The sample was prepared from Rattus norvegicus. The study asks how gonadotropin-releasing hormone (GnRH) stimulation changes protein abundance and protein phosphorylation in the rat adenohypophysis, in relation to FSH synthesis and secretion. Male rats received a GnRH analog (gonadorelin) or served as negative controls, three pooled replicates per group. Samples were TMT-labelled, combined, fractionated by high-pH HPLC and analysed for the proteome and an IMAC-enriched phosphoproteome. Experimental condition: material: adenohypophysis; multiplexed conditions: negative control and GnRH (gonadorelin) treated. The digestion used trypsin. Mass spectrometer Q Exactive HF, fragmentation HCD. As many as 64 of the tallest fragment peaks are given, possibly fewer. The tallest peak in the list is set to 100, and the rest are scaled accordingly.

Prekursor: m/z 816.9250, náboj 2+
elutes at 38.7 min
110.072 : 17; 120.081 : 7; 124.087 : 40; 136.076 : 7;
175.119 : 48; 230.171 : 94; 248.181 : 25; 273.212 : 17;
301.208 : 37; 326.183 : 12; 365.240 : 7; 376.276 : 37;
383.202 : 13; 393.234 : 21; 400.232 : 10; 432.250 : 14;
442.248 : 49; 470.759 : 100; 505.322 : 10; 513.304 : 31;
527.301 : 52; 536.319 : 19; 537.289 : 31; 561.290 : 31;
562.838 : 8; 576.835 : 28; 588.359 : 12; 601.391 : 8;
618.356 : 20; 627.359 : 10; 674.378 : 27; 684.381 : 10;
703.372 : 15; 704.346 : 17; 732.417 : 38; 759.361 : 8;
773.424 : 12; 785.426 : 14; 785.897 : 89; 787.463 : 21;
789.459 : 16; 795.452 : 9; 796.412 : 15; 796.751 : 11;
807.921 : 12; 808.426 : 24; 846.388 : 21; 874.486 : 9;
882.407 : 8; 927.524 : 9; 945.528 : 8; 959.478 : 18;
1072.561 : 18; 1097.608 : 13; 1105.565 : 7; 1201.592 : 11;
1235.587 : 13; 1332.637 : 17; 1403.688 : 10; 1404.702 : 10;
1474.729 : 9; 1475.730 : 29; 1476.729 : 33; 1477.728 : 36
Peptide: [TMT6plex]-AMELLSAC[Carbamidomethyl]QGPAR [near certain]
Chemical formula: C65[13C]4H118N19[15N]O21S2
Explained intensity: 32%
Order not fixed by the main ion series: G10-A12
Labelled peaks: y1 (175.119), tag ion (230.171), a1 (273.212), b1 (301.208), y3-NH3 (326.183), y4-NH3 (383.202), y4 (400.232), b2 (432.250), b3 (561.290), b4 (674.378), y7 (759.361), b5 (787.463), precursor-H2O²⁺ (807.921), y8 (846.388), b6 (874.486), b7-H2O (927.524), b7 (945.528), y9 (959.478), y10 (1072.561), b8 (1105.565), y11 (1201.592), y12 (1332.637)